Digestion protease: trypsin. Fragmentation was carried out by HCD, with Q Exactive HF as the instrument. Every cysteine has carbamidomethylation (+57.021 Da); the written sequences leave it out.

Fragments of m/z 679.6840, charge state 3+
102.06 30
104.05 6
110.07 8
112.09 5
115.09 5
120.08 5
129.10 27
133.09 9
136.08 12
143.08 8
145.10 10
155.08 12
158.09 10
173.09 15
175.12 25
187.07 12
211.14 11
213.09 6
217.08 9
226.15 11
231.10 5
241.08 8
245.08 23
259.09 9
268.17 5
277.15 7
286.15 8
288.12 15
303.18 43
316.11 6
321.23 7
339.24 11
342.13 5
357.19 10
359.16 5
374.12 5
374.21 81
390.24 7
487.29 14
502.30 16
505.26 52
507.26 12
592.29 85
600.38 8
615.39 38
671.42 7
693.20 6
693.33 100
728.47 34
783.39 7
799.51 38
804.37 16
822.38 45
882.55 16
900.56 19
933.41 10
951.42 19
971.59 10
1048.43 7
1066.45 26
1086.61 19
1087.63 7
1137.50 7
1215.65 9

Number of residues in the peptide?
19 residues long.

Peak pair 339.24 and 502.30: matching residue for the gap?
gap=163.06; residue=tyrosine (Y); residue mass=163.06

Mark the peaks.
175.12: y1 +R
303.18: y3 +GA
374.21: y4 +A
505.26: y5 +M
592.29: y6 +S
693.33: y7 +T
822.38: y8 +E
951.42: y9 +E
1066.45: y10 +D
1137.50: y11 +A
226.15: b2 +KP
339.24: b3 +L
502.30: b4 +Y
615.39: b5 +I
728.47: b6 +L
799.51: b7 +A
900.56: b8 +T
971.59: b9 +A
1086.61: b10 +D
1215.65: b11 +E
158.09: y1-NH3
286.15: y3-NH3
357.19: y4-NH3
804.37: y8-H2O
933.41: y9-H2O
1048.43: y10-H2O
321.23: b3-H2O
882.55: b8-H2O
145.10: int(AT-CO)
155.08: int(AT-H2O)
173.09: int(AT)
187.07: int(AD)
211.14: int(PL)
213.09: int(ET-H2O)
217.08: int(DE-CO)
231.10: int(ET)
241.08: int(EE-H2O)
245.08: int(DE)
259.09: int(EE)
277.15: int(LY)
288.12: int(TAD)
316.11: int(ADE)
359.16: int(ATAD)
390.24: int(LYI)
487.29: int(PLYI)
600.38: int(PLYIL)
671.42: int(PLYILA)
102.06: immonium E
104.05: immonium M
112.09: immonium R-NH3
136.08: immonium Y

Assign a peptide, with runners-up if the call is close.
KPLYILATADEETSMAGAR
Est. probability: 99%

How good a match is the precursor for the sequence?
Theory gives m/z 679.6822; the error is then +2.6 ppm.

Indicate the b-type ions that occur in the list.
b2, b3, b4, b5, b6, b7, b8, b9, b10 and b11.